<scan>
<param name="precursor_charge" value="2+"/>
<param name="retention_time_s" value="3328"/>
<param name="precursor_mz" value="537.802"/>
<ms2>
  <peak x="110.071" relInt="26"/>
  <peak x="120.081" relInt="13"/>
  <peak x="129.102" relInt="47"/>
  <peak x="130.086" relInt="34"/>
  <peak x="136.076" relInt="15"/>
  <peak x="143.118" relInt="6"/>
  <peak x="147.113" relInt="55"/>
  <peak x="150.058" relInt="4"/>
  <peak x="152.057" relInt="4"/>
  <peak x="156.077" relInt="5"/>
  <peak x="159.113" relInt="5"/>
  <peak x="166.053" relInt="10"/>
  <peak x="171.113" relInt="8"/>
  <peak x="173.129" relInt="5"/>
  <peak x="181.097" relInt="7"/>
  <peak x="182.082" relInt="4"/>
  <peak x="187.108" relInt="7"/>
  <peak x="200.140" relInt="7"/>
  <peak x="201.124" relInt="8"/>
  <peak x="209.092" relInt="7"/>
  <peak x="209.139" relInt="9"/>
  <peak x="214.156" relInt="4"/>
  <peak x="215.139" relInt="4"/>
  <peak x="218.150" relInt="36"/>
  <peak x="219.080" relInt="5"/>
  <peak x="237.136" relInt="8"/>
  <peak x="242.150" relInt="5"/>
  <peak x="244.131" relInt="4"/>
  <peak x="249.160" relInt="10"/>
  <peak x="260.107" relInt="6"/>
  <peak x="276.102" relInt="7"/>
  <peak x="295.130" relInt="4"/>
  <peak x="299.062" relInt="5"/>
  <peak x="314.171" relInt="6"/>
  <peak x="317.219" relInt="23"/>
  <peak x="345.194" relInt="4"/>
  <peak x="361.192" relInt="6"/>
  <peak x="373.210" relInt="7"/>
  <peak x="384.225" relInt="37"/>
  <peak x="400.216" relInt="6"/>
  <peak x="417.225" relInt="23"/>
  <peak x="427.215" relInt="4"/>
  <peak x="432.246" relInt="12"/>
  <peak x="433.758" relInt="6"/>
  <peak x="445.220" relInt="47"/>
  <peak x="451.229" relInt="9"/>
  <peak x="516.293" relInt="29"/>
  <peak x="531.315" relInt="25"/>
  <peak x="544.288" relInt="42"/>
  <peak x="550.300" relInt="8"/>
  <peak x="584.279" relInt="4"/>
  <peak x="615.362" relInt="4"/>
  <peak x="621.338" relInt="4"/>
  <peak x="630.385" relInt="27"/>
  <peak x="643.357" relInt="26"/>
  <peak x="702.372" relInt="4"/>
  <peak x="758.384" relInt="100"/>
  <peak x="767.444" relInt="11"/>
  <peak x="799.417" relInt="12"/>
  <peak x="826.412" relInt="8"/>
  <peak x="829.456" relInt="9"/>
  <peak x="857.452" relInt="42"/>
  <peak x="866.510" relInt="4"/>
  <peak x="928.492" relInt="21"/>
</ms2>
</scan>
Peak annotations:
- y(1), 147.113
- y(2), 218.150
- y(3), 317.219
- y(4), 432.246
- y(5), 531.315
- y(6), 630.385
- y(7), 767.444
- y(7)++, 384.225
- y(8), 866.510
- y(8)++, 433.758
- b(2), 209.092
- b(4), 445.220
- b(5), 544.288
- b(6), 643.357
- b(7), 758.384
- b(8), 857.452
- b(9), 928.492
- y(1)-H2O, 129.102
- y(1)-NH3, 130.086
- y(2)-H2O, 200.140
- y(2)-NH3, 201.124
- a(2), 181.097
- a(4), 417.225
- a(5), 516.293
- a(6), 615.362
- a(8), 829.456
- internal-VA-CO, 143.118
- internal-VA, 171.113
- internal-VH-CO, 209.139
- internal-VH, 237.136
- internal-VVD, 314.171
- internal-HVVD, 451.229
- imm H, 110.071
ID: (-17.03)-QPVHVVDVAK (0.99)
Modified residues: cyclisation to pyroglutamate on the N-terminus | Molecular formula: C49H79N13O14 | Cleavages seen: 8 of 9 | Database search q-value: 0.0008 | Protein match: NADH dehydrogenase [ubiquinone] 1 alpha subcomplex subunit 9, mitochondrial (ndufa9a, A8E515) | Location: 241-250 | Species: Danio rerio | Measured neutral mass: 1073.589 Da

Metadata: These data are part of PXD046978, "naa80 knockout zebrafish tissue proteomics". In terms of species, the sample is from Danio rerio. The sample: material: gut; genotype: wild type. The protease here was trypsin. Acquisition: HCD on Orbitrap Exploris 480.